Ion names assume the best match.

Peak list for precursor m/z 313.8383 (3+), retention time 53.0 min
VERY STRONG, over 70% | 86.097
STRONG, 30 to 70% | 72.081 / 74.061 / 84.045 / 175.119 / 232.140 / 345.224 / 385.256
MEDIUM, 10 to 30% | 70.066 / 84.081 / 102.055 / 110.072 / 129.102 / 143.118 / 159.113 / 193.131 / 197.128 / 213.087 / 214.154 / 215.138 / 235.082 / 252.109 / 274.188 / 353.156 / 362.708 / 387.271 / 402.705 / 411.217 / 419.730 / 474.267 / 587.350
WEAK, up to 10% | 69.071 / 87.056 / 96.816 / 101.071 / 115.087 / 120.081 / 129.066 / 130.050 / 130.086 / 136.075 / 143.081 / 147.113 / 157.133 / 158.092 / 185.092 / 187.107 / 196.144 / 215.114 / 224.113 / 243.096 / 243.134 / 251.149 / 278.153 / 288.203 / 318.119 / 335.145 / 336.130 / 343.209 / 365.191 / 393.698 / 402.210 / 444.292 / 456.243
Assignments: 175.119: y1, 232.140: y2, 345.224: y3, 474.267: y4, 587.350: y5, 362.708: y6++, 419.730: y7++, 353.156: b3, 158.092: y1-NH3, 215.114: y2-NH3, 411.217: y7-NH3++, 335.145: b3-H2O, 336.130: b3-NH3, 74.061: a1, 215.138: internal LE-CO, 224.113: internal NH-CO, 243.134: internal LE, 251.149: internal HL, 252.109: internal NH, 365.191: internal NHL, 84.045: immonium E-H2O, 86.097: immonium L/I, 87.056: immonium N, 102.055: immonium E, 110.072: immonium H
Top hit: TNHLEIGR (prob. 99%)
Elemental formula: C39H66N14O13 | Backbone bonds with an ion: 7 of 7 | Observed mass: 938.493 Da | Order taken from the database: none

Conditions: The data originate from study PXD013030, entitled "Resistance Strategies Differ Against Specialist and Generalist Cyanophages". The digestion used trypsin. Measured on Q Exactive (HCD).